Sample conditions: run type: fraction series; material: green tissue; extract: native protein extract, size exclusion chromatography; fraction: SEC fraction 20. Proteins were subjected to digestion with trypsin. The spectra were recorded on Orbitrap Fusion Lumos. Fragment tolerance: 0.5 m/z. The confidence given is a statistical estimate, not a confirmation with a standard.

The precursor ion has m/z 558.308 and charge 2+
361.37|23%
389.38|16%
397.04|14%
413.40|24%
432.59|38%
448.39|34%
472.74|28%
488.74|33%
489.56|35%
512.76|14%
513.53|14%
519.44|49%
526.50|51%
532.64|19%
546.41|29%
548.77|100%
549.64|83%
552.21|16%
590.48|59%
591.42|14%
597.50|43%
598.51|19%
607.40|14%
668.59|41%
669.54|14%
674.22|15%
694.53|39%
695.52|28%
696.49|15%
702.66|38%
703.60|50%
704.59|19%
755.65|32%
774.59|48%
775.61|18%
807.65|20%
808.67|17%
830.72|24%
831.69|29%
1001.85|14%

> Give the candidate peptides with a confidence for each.
DLIALAASDAR
How sure: 0.99
Not ruled out: none found

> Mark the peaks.
y3 361.37; b4 413.40; y4 448.39; y5 519.44; b5 526.50; y6 590.48; y6 iso1 591.42; b6 597.50; b6 iso1 598.51; b7 668.59; b7 iso1 669.54; y7 703.60; y7 iso1 704.59; b8 755.65; y8 774.59; y8 iso1 775.61

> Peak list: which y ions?
y3, y4, y5, y6, y7 and y8.

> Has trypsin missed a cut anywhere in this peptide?
No missed cleavages.

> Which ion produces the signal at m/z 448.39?
m/z: 448.39 | Ion: y4 | Description: the last 4 residues (SDAR), charge 1+